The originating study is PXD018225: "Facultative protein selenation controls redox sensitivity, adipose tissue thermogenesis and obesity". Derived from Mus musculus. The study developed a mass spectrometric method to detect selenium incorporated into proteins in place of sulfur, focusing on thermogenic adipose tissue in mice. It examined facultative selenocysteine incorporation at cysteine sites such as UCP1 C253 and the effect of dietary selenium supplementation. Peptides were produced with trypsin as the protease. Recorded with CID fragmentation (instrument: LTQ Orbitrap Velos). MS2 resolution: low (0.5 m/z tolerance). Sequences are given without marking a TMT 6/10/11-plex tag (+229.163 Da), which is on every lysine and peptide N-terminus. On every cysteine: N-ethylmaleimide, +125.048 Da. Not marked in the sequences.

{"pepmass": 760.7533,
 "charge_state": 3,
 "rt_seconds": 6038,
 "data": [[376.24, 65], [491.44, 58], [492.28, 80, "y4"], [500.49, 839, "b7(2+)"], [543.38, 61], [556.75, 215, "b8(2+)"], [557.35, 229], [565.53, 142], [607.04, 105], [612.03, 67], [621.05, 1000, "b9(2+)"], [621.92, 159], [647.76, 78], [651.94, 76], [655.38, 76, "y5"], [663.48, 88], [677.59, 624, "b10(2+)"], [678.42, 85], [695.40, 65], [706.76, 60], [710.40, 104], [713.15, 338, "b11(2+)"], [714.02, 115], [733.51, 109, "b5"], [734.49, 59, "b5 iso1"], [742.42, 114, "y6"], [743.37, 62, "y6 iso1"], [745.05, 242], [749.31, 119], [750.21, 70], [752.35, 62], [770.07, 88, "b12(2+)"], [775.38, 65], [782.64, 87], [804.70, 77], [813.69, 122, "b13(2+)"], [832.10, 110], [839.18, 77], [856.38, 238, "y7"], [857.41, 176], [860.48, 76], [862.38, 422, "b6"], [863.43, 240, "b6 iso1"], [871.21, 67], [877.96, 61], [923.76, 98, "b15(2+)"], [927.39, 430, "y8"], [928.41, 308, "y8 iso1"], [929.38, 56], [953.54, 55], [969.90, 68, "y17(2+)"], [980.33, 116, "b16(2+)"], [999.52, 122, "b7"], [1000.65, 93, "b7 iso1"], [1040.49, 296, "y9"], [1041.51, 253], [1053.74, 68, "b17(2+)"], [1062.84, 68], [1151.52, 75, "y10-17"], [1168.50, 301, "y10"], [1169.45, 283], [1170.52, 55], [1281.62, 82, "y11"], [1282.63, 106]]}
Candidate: LFGSVEHLQLANSYGLFR (confidence 0.99)
Modified residues: only the fixed ones; Theoretical neutral mass: 2279.2265 Da; Mass error: +5.1 ppm; Matched intensity: 64%; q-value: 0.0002